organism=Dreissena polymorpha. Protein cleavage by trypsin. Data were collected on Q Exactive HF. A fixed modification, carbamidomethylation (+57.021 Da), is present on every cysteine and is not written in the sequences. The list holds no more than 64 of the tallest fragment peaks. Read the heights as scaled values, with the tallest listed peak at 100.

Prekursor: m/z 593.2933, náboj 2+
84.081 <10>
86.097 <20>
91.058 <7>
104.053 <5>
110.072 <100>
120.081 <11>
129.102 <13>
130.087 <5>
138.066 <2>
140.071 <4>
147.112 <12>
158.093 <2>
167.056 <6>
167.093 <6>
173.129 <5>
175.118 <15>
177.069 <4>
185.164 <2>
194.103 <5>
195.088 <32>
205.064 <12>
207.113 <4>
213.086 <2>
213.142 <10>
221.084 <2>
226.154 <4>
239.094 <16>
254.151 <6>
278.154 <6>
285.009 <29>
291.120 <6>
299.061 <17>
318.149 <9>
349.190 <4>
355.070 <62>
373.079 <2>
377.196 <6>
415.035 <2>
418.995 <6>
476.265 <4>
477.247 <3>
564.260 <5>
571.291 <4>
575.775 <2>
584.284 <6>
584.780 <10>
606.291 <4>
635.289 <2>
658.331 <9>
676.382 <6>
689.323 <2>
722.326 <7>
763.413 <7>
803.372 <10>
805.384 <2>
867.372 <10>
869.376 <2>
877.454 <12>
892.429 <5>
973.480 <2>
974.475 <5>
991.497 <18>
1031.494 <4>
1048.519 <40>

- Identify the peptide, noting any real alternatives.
  * HGNNSSLVAMR: very strong, 99%

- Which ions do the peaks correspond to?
  175.118	y1
377.196	y3
476.265	y4
676.382	y6
763.413	y7
877.454	y8
991.497	y9
1048.519	y10
195.088	b2
158.093	y1-NH3
973.480	y9-H2O
974.475	y9-NH3
1031.494	y10-NH3
291.120	b3-H2O
167.093	a2
584.284	precursor-H2O²⁺
584.780	precursor-NH3²⁺
86.097	Imm-L/I
104.053	Imm-M
110.072	Imm-H

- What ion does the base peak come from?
  m/z 110.072 is assigned as Imm-H, that is, the immonium ion of histidine.

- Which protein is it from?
  Profilin (DPMN_138957, A0A9D4G4V5), residues 85 to 95.